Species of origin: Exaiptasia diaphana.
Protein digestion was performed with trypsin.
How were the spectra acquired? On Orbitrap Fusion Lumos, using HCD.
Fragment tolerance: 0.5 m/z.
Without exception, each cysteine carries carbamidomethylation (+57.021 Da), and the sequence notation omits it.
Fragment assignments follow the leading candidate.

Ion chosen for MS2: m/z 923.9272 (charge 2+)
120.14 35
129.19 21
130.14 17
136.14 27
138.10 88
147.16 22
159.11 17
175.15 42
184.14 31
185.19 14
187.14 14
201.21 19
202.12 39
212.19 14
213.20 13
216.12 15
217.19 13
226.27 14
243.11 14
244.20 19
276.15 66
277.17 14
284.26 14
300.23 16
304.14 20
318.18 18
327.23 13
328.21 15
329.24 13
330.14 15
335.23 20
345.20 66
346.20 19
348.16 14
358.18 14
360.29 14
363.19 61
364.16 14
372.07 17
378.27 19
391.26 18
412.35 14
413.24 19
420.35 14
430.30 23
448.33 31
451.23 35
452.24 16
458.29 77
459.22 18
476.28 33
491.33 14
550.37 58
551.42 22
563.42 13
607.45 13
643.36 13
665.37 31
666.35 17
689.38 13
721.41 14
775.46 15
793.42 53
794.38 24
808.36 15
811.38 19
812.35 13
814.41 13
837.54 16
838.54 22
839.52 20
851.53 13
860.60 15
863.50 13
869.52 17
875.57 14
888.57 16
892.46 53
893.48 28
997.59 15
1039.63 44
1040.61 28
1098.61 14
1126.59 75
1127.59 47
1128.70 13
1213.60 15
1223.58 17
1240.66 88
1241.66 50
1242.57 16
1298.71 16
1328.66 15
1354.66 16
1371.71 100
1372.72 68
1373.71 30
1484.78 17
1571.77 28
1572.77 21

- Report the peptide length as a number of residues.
  17 residues long.

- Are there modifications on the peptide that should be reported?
  No modifications to list.

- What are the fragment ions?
  immonium F: 120.14
y1-H2O: 129.19
y1: 147.16
immonium W: 159.11
b3-H2O: 184.14
b3: 202.12
y2-H2O: 216.12
y3-NH3: 318.18
y3: 335.23
a5: 378.27
y4-H2O: 430.30
y4: 448.33
a6: 491.33
y5: 563.42
y10++: 607.45
y12++ or a8: 721.41
y7: 811.38
y7 iso1: 812.35
y8: 997.59
y9: 1098.61
y10: 1213.60
y11: 1328.66
y13-NH3: 1571.77
y13-NH3 iso1: 1572.77

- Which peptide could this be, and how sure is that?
  GGSGFLDDTWTFDLTSK
How sure: 0.99

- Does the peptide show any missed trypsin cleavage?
  No missed sites.

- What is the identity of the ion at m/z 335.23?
  The identity of the m/z 335.23 peak is y3: the last 3 residues (TSK), charge 1+.

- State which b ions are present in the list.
  b3.